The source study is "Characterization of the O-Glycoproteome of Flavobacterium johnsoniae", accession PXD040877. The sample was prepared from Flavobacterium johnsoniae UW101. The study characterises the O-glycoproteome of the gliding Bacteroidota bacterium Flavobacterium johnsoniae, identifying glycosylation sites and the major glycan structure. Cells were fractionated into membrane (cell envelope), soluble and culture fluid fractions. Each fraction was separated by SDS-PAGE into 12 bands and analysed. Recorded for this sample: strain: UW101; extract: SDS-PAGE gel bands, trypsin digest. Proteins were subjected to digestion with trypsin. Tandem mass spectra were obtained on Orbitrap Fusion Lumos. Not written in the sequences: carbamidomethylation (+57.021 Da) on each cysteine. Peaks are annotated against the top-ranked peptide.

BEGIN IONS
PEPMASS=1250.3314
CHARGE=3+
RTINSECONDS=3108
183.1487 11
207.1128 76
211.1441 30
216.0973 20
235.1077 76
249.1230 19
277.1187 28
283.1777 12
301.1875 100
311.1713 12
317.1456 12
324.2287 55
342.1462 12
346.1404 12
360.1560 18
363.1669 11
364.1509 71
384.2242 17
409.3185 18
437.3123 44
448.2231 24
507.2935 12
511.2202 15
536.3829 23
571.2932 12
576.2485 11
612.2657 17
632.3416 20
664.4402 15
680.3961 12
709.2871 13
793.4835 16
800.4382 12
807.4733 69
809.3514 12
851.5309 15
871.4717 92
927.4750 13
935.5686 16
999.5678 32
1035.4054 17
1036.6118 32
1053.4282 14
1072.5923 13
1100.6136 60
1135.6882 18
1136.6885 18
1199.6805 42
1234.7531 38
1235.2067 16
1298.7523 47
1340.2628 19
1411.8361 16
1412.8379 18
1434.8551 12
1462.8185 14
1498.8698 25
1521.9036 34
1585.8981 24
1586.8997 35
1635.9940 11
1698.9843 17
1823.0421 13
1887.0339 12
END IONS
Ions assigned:
- 301.19: y3 +PGK
- 448.22: y4 +M(ox)
- 632.34: y6 +AI
- 871.47: y9 +PAA
- 999.57: y10 +K
- 1100.61: y11 +T
- 1199.68: y12 +V
- 1298.75: y13 +V
- 1411.84: y14 +I
- 1498.87: y15 +S
- 1585.90: y16 +S
- 1698.98: y17 +L
- 1072.59: y22++
- 1235.21: y25++ +LIV
- 1340.26: y27++ +PL
- 235.11: b2 +SF
- 364.15: b3 +E
- 511.22: b4 +F
- 612.27: b5 +T
- 283.18: y3-H2O
- 384.22: y4-CH4SO
- 807.47: y9-CH4SO
- 935.57: y10-CH4SO
- 1036.61: y11-CH4SO
- 1135.69: y12-CH4SO
- 1234.75: y13-CH4SO
- 1521.90: y16-CH4SO
- 346.14: b3-H2O
- 709.29: b6-NH3
- 809.35: b7-H2O
- 207.11: a2
- 183.15: int(PL-CO)
- 211.14: int(PL)
- 216.10: int(TN)
- 249.12: int(FT)
- 277.12: int(FE)
- 311.17: int(PAAA)
- 317.15: int(TNT)
- 324.23: int(PLL)
- 363.17: int(FTN)
- 437.31: int(PLLI)
- 536.38: int(PLLIV)
- 571.29: int(PAAAIM(ox))
- 1136.69: y12-CH4SO isotope
- 1412.84: y14 isotope
- 1586.90: y16 isotope
Best hit: SFEFTNTGDAPLLIVGAESTLSSIVVTKPAAAIM(ox)PGK
Reliability: 0.99
Not ruled out: none close
Modified residues: oxidation on M34
Chemical formula: C168H274N40O54S
Theoretical neutral mass: 3747.9645 Da
Explained intensity: 85%
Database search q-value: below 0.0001
Protein's organism: Flavobacterium johnsoniae
Observed mass: 3747.972 Da
Residues the ladder does not order: S1-F2, N6-A10, P11-L12, L13-V15, G16-T20, P29-A31, A32-I33, P35-K37